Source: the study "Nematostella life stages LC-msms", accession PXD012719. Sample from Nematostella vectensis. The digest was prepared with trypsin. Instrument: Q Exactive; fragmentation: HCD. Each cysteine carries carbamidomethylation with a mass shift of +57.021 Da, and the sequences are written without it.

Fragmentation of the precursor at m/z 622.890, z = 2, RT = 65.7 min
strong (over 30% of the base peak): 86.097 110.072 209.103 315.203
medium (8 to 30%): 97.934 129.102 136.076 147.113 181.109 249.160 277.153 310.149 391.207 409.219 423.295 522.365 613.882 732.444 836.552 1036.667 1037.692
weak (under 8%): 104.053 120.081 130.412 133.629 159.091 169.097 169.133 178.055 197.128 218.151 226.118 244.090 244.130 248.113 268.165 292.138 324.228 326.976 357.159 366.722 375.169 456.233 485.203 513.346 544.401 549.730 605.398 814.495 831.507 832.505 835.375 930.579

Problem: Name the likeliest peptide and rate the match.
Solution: HATVPIIVVPAK, 0.99

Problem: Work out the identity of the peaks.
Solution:
m/z 86.097: L/I immonium
m/z 110.072: H immonium
m/z 129.102: y(1)-H2O
m/z 147.113: y(1)
m/z 169.097: internal-PA
m/z 169.133: internal-VP-CO
m/z 181.109: a(2)
m/z 197.128: internal-VP
m/z 209.103: b(2)
m/z 218.151: y(2)
m/z 268.165: internal-VPA
m/z 292.138: b(3)-H2O
m/z 310.149: b(3)
m/z 315.203: y(3)
m/z 324.228: internal-PII
m/z 366.722: b(7)++
m/z 391.207: b(4)-H2O
m/z 409.219: b(4)
m/z 423.295: internal-VPII
m/z 513.346: y(5)
m/z 522.365: internal-PIIVV
m/z 613.882: precursor-H2O++
m/z 732.444: b(7)
m/z 831.507: b(8)
m/z 836.552: y(8)
m/z 930.579: b(9)
m/z 1036.667: y(10)

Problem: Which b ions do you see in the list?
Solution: b2, b3, b4, b7, b8 and b9.

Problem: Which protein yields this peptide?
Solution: UspA domain-containing protein (NEMVEDRAFT_v1g242153, A7S1A8), residues 142 to 153.

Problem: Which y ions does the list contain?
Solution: y1, y2, y3, y5, y8 and y10.

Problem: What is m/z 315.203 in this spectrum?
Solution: At m/z 315.203: y(3), corresponding to the last 3 residues (PAK), charge 1+.